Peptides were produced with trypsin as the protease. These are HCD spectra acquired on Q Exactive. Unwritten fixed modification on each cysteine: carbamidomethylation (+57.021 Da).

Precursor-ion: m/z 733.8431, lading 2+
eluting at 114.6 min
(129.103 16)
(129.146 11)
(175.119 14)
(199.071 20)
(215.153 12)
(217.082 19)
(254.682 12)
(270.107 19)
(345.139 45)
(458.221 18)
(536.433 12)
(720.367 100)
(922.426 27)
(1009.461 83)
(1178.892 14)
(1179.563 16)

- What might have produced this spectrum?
  DTAGLSSDPETFAR
How sure: 0.99

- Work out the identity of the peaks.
  175.119	y1
199.071	b2-H2O
217.082	b2
270.107	b3-H2O
345.139	b4
458.221	b5
720.367	y6
922.426	y8
1009.461	y9
1179.563	y11

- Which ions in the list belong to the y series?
  y1, y6, y8, y9 and y11.